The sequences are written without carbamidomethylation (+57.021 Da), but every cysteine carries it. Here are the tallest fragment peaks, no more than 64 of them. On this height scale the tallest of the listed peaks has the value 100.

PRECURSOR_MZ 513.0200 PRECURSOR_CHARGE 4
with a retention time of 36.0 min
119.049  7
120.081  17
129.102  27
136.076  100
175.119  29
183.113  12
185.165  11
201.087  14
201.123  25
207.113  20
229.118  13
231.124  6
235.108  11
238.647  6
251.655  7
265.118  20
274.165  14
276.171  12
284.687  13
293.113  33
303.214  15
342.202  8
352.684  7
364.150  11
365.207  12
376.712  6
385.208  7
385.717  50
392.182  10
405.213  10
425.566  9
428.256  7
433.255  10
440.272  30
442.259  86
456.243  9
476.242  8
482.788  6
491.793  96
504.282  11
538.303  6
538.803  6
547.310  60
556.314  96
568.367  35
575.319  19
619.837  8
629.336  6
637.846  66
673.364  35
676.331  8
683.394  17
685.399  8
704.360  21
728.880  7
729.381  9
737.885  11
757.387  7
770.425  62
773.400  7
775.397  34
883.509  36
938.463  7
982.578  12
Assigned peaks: 175.119: y1 +R, 303.214: y2 +K, 440.272: y3 +H, 568.367: y4 +K, 284.687: y4^2+, 683.394: y5 +D, 342.202: y5^2+, 770.425: y6 +S, 385.717: y6^2+, 883.509: y7 +L, 442.259: y7^2+, 982.578: y8 +V, 491.793: y8^2+, 556.314: y9^2+ +E, 637.846: y10^2+ +Y, 425.566: y10^3+, 673.364: y11^2+ +A, 737.885: y12^2+ +E, 773.400: y13^2+ +A, 276.171: b2 +FK, 405.213: b3 +E, 504.282: b4 +V, 575.319: b5 +A, 704.360: b6 +E, 352.684: b6^2+, 775.397: b7 +A, 938.463: b8 +Y, 376.712: y6-H2O^2+, 433.255: y7-H2O^2+, 482.788: y8-H2O^2+, 547.310: y9-H2O^2+, 629.336: y10-NH3^2+, 728.880: y12-H2O^2+, 757.387: b7-H2O, 183.113: internal LS-H2O, 201.087: internal AE, 201.123: internal LS, 207.113: internal AY-CO, 229.118: internal EV, 235.108: internal AY, 265.118: internal YE-CO, 293.113: internal YE, 364.150: internal EAY, 392.182: internal YEV, 120.081: F immonium, 136.076: Y immonium, 729.381: y12-H2O^2+ 13C
Assignment: FKEVAEAYEVLSDKHKR, probability 90%
Mods: none
Elemental formula: C92H145N25O28
Matched intensity: 89%

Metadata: In terms of species, the sample is from Homo sapiens. The digestion used trypsin. The spectra were recorded with HCD fragmentation.